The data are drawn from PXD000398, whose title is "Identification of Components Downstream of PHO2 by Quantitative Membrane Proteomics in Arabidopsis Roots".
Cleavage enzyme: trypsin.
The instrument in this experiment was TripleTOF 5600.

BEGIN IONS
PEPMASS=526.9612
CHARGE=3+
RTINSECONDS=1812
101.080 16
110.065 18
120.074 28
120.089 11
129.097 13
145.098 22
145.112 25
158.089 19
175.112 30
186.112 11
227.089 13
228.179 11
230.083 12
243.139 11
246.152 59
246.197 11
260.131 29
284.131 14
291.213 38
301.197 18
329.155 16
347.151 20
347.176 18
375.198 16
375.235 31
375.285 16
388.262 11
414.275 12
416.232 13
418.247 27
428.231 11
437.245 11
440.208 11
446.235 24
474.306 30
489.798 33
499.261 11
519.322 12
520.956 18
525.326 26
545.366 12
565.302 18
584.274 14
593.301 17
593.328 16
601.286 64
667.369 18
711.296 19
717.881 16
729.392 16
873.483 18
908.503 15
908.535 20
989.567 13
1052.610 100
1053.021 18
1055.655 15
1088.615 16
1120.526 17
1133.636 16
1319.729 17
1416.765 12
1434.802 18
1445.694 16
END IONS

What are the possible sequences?
[+144.1021]-DSVFLK[+144.1021]PEEAR (prob. 99%)

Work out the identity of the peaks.
601.286 → y5
246.152 → y2
489.798 → b6^2
260.131 → b1
418.247 → a3
446.235 → b3
158.089 → y1-NH3
520.956 → precursor-H2O^3
667.369 → b9^2
873.483 → y6
593.301 → b4
1319.729 → y10
1133.636 → y8
375.198 → y3
329.155 → b2-H2O
584.274 → y5-NH3
437.245 → y6^2
428.231 → b3-H2O

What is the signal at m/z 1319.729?
That peak, m/z 1319.729, is y10: the last 10 residues (SVFLKPEEAR), charge 1+.

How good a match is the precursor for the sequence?
The deviation from the calculated m/z of 526.9625 is -2.5 ppm.

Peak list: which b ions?
b1, b3, b4, b6 and b9.